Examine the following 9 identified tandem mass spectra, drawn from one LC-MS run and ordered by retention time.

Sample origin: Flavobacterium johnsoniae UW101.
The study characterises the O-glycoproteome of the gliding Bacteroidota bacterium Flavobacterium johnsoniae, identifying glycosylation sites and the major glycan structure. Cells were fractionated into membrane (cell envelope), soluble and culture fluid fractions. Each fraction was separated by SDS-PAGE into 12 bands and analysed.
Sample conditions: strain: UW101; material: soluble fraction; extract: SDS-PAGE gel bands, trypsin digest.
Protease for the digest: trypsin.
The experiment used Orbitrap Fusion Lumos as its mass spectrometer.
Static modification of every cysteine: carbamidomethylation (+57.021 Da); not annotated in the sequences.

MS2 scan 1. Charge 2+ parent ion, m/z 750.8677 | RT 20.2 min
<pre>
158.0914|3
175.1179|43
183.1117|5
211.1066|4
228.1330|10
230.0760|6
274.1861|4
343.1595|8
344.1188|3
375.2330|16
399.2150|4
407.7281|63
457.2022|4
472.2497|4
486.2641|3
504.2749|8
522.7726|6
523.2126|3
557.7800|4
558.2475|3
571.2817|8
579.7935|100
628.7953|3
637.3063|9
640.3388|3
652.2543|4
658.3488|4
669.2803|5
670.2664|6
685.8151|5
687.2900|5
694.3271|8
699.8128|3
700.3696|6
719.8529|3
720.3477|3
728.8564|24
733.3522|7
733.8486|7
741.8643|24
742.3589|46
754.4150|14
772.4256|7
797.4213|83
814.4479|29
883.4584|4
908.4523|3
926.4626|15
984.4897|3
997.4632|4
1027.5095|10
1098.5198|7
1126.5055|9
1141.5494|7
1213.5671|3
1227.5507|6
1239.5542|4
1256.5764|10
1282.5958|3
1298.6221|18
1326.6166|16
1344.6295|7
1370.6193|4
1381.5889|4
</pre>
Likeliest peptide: LNDNTEPGRETVR (prob. 0.99)
Fragment matches: y1-NH3 (158.0914), y1 (175.1179), b2-NH3 (211.1066), b2 (228.1330), int. ND (230.0760), y2 (274.1861), b3 (343.1595), int. NDN (344.1188), y3 (375.2330), y7-NH3 2+ (399.2150), y7 2+ (407.7281), b4 (457.2022), y8 2+ (472.2497), y4-H2O (486.2641), y4 (504.2749), y9 2+ (522.7726), b5 (558.2475), y10-NH3 2+ (571.2817), y10 2+ (579.7935), y11-NH3 2+ (628.7953), y11 2+ (637.3063), int. PGRETV (640.3388), b6-H2O (669.2803), b6-NH3 (670.2664), y12-NH3 2+ (685.8151), b6 (687.2900), y12 2+ (694.3271), y6-NH3 (700.3696), prec-H2O 2+ (741.8643), prec-NH3 2+ (742.3589), y7-NH3 (797.4213), y7 (814.4479), y8-NH3 (926.4626), b9 (997.4632), y9-NH3 (1027.5095), b10 (1126.5055), y10-NH3 (1141.5494), b11 (1227.5507), y11-NH3 (1256.5764), a12 (1298.6221), b12 (1326.6166), y12-NH3 (1370.6193)

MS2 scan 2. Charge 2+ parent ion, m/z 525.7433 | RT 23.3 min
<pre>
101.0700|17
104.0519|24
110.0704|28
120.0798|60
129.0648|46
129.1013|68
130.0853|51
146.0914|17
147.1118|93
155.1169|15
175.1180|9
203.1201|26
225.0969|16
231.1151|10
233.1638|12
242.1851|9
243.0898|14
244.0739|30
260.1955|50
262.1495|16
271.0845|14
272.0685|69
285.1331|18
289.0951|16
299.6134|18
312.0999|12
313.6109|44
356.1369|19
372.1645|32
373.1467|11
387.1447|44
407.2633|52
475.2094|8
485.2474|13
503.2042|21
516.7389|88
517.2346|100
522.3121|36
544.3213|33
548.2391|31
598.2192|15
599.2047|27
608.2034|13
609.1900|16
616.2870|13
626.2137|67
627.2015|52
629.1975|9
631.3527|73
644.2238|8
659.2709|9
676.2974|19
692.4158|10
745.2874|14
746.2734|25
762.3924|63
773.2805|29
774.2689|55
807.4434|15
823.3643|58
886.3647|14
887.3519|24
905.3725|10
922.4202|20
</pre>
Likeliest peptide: QCMSHFLK (prob. 0.99)
Fragment matches: a1 (101.0700), immonium M (104.0519), immonium H (110.0704), immonium F (120.0798), y1-H2O (129.1013), y1-NH3 (130.0853), y1 (147.1118), int. SH (225.0969), y2-H2O (242.1851), y2 (260.1955), b2-H2O (271.0845), b2-NH3 (272.0685), int. HF (285.1331), b2 (289.0951), b5-H2O 2+ (313.6109), int. MSH (356.1369), int. SHF (372.1645), b6-H2O 2+ (387.1447), y3 (407.2633), int. SHFL (485.2474), int. MSHF (503.2042), prec-H2O 2+ (516.7389), prec-NH3 2+ (517.2346), y4 (544.3213), b5-H2O (626.2137), b5-NH3 (627.2015), y5 (631.3527), b5 (644.2238), y6 (762.3924), b6-H2O (773.2805), b6-NH3 (774.2689), b7-H2O (886.3647), b7-NH3 (887.3519), y7 (922.4202)

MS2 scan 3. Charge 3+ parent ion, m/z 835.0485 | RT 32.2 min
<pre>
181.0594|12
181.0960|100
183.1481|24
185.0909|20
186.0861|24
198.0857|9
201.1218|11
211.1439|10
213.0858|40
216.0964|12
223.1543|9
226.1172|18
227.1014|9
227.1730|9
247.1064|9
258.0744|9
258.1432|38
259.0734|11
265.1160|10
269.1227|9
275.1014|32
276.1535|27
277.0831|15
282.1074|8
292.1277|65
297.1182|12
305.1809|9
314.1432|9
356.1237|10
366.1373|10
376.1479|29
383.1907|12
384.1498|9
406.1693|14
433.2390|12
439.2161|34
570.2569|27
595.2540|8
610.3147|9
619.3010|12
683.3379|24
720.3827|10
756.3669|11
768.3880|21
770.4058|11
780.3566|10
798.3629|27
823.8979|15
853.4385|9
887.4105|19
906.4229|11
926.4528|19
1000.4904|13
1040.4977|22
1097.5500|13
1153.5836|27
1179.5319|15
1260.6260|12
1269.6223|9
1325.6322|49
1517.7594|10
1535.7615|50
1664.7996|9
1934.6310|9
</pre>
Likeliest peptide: YQNASQM(+15.99)EPIGDLNKDLMYEK (prob. 0.99)
Fragment matches: int. PI-CO (183.1481), int. NA (186.0861), int. SQ-H2O (198.0857), int. PI (211.1439), int. SQ (216.0964), int. EP (227.1014), y2-H2O (258.1432), int. M(+15.99)E-H2O (259.0734), b2-NH3 (275.1014), y2 (276.1535), int. M(+15.99)E (277.0831), b2 (292.1277), int. QNA (314.1432), int. PIGD (383.1907), b3 (406.1693), y3 (439.2161), y4 (570.2569), int. PIGDLN (610.3147), y5 (683.3379), y13 2+ (768.3880), y6-H2O (780.3566), y6 (798.3629), y14-H2O 2+ (823.8979), y15 2+ (906.4229), y7 (926.4528), y8 (1040.4977), y9 (1153.5836), y11 (1325.6322), y13-H2O (1517.7594), y13 (1535.7615), y14 (1664.7996)

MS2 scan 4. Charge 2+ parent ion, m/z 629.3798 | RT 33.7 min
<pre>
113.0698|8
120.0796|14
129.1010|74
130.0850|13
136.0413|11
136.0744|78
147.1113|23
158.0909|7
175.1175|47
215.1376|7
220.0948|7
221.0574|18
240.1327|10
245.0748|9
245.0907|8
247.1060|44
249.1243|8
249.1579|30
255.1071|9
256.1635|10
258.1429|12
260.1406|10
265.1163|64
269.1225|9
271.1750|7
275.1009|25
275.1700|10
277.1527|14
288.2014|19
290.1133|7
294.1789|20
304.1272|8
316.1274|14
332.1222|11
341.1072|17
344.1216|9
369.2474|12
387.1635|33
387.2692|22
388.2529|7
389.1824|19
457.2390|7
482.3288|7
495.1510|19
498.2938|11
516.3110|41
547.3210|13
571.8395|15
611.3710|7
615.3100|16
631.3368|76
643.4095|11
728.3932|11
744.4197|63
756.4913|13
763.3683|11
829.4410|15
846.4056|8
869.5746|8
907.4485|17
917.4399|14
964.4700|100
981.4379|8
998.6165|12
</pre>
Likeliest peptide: MKEILAALIQK (prob. 0.90)
Fragment matches: y1-H2O (129.1010), y1-NH3 (130.0850), y1 (147.1113), y2-NH3 (258.1429), b2 (260.1406), y2 (275.1700), y3 (388.2529), b3 (389.1824), b10-H2O 2+ (547.3210), y6 (643.4095), y7 (756.4913), y8 (869.5746), y9 (998.6165)
Probable second peptide in the scan: EDNATLSAYFK/2 at m/z 629.80, with b2 (245.0748), y2 (294.1789), y3 (457.2390), y5 (615.3100), y6 (728.3932), y7 (829.4410)

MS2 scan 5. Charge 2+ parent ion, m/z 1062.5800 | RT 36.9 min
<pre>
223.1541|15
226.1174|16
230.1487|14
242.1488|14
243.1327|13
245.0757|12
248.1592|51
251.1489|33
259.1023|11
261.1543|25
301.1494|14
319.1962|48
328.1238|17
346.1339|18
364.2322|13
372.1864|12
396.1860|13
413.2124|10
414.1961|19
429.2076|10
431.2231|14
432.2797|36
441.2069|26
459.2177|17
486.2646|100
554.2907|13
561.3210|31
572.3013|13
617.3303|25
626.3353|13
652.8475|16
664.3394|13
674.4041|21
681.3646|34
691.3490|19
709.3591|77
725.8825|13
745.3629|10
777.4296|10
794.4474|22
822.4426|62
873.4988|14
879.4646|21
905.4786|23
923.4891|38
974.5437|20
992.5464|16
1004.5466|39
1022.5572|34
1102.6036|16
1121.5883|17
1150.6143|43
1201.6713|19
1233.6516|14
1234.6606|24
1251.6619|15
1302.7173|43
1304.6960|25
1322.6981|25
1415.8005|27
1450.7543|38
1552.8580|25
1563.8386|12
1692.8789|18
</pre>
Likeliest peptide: SGNSLLHLTVQTAQIEIATK (prob. 0.99)
Fragment matches: int. LH-CO (223.1541), y2-H2O (230.1487), int. QI (242.1488), int. IE (243.1327), y2 (248.1592), int. LH (251.1489), b3 (259.1023), int. QTA (301.1494), y3 (319.1962), b4-H2O (328.1238), b4 (346.1339), int. LLH (364.2322), int. GNSL (372.1864), int. QTAQ (429.2076), a5 (431.2231), y4 (432.2797), b5-H2O (441.2069), b5 (459.2177), b6-H2O (554.2907), y5 (561.3210), b6 (572.3013), b12-H2O 2+ (617.3303), b12 2+ (626.3353), b13-H2O 2+ (652.8475), y6 (674.4041), a7 (681.3646), b7-H2O (691.3490), b7 (709.3591), b14 2+ (725.8825), a8 (794.4474), b8 (822.4426), y8 (873.4988), b9-H2O (905.4786), b9 (923.4891), y9 (974.5437), b10-H2O (1004.5466), b10 (1022.5572), y10 (1102.6036), b11 (1150.6143), y11 (1201.6713), b12-H2O (1233.6516), b12 (1251.6619), y12 (1302.7173), b13-H2O (1304.6960), b13 (1322.6981), y13 (1415.8005), b14 (1450.7543), y14 (1552.8580), b15 (1563.8386), b16 (1692.8789)

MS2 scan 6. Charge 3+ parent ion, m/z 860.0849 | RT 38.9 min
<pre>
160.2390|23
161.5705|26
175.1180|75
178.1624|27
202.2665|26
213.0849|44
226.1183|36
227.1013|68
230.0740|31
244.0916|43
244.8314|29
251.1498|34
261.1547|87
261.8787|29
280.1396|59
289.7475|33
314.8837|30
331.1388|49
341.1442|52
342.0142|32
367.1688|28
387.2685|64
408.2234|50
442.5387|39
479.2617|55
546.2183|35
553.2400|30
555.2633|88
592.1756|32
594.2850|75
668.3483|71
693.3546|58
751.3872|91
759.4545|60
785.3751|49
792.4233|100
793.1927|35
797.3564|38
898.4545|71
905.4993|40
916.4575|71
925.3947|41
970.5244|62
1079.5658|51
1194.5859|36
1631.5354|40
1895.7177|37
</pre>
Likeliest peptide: AAHFQITFPENENSSIVVDAFNK (prob. 0.99)
Fragment matches: int. PE (227.1013), int. EN (244.0916), y2 (261.1547), b3 (280.1396), int. PEN (341.1442), y3 (408.2234), y4 (479.2617), b5 (555.2633), y5 (594.2850), b6 (668.3483), y6 (693.3546), b7-H2O (751.3872), y7 (792.4233), b8-H2O (898.4545), y8 (905.4993), b8 (916.4575), y10 (1079.5658)

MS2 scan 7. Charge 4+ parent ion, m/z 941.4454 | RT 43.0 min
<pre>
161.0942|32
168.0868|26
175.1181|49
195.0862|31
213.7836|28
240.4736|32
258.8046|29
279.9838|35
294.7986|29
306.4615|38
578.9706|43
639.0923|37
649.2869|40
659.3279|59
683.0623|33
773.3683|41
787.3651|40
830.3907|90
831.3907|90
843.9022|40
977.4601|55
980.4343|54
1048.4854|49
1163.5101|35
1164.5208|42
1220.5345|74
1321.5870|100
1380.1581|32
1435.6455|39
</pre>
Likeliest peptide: GHEIKDANDVSMYLLAEANVATVTGDAFGNPNCIR (prob. 0.90)
Fragment matches: y1 (175.1181), b2 (195.0862), b12 2+ (649.2869), y5 (659.3279), y6 (773.3683), b14 2+ (787.3651), y7 (830.3907), y7 isotope (831.3907), b15 2+ (843.9022), y8 (977.4601), b9 (980.4343), y9 (1048.4854), y10 (1163.5101), y10 isotope (1164.5208), y11 (1220.5345), y12 (1321.5870)

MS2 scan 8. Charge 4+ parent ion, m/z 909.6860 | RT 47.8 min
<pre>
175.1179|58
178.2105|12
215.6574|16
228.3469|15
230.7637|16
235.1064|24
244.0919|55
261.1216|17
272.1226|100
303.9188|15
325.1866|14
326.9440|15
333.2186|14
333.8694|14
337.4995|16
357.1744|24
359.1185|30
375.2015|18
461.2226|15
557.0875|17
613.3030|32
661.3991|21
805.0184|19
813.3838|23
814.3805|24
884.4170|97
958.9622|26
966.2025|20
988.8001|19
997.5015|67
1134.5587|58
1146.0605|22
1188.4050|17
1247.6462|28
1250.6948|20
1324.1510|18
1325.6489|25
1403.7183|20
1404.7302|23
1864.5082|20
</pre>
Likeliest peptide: GDVVNEDFINELFNIHNFDGVLHLAAESHVDR (prob. 0.90)
Fragment matches: y1 (175.1179), int. NE (244.0919), b3 (272.1226), int. INE (357.1744), int. NED (359.1185), int. FIN (375.2015), y5 (613.3030), y7 (813.3838), y7 isotope (814.3805), y8 (884.4170), y17 2+ (958.9622), y9 (997.5015), y10 (1134.5587), y20 2+ (1146.0605), y11 (1247.6462), y23 2+ (1324.1510), y13 (1403.7183), y13 isotope (1404.7302)

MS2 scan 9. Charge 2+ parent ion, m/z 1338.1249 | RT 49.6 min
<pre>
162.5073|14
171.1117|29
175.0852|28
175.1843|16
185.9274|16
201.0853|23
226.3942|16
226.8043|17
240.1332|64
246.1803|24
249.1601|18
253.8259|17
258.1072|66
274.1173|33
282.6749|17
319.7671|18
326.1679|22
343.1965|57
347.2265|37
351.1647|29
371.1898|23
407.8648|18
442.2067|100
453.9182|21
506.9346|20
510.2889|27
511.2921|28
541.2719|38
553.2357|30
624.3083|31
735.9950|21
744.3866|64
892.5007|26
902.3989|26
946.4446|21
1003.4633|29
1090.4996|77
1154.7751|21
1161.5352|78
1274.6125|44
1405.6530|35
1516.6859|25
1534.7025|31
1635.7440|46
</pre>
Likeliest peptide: AEGLEPAAW(+15.99)VTEMLASGSDSFYTVK (prob. 0.85) or AEGLEP(+15.99)AAWVTEMLASGSDSFYTVK (prob. 0.10)
Fragment matches, taking the likeliest candidate: int. GL (171.1117), b2 (201.0853), int. PAA (240.1332), y2 (246.1803), b3 (258.1072), int. AW(+15.99) (274.1173), a4 (343.1965), y3 (347.2265), b4 (371.1898), int. PAAW(+15.99) (442.2067), y4 (510.2889), int. PAAW(+15.99)V (541.2719), y6 (744.3866), y8 (946.4446), y9 (1003.4633), y10 (1090.4996), y11 (1161.5352), y12 (1274.6125), y13 (1405.6530), y14-H2O (1516.6859), y14 (1534.7025), y15 (1635.7440)